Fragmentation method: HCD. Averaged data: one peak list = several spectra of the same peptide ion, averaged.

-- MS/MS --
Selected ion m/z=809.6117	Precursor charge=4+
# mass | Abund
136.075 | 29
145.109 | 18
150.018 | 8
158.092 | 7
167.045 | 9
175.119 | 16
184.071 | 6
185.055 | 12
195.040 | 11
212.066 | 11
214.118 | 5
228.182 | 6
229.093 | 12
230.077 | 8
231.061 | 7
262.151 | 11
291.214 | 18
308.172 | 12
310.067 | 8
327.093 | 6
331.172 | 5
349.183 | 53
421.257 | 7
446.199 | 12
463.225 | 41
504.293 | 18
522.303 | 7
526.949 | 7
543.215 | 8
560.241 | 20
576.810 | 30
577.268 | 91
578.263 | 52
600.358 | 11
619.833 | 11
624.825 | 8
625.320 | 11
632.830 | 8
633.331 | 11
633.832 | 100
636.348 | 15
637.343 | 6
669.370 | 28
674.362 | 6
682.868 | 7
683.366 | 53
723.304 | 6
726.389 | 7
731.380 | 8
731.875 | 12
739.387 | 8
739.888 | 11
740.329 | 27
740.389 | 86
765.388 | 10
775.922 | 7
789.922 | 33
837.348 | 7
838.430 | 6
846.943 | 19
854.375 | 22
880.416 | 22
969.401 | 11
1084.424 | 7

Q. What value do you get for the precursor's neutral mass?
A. In daltons, 3234.418, from (m/z − 1.00728) × 4.

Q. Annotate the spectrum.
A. 633.832 (b8(2+)), 577.268 (y5), 740.389 (b10(2+)), 349.183 (y3), 683.366 (b9(2+)), 578.263 (y5 13C), 463.225 (y4), 789.922 (b11(2+)), 576.810 (b7(2+)), 136.075 (imm(Y)), 740.329 (y6), 854.375 (y7), 880.416 (b6), 560.241 (y5-NH3), 846.943 (b12(2+)), 145.109 (tag ion), 504.293 (b3-H2O), 175.119 (y1), 636.348 (b4), 308.172 (b1), 731.875 (b10-NH3(2+)), 229.093 (NN internal), 446.199 (y4-NH3), 600.358 (K(itraq4)NVN internal), 262.151 (y2), 969.401 (y8), 625.320 (b8-NH3(2+)), 765.388 (b5), 230.077 (ND internal), 624.825 (b8-H2O(2+)), 731.380 (b10-H2O(2+)), 837.348 (y7-NH3), 231.061 (DD internal), 421.257 (b2), 158.092 (y1-NH3), 522.303 (b3), 1084.424 (y9), 637.343 (b4 13C), 723.304 (y6-NH3), 838.430 (b12-NH3(2+)), 674.362 (b9-H2O(2+)), 214.118 (NV internal), 331.172 (y3-H2O)

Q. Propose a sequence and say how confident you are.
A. (itraq4)-YLTNEDK(itraq4)NVNVNNDDDDDNYNNSSR
Est. probability: 0.99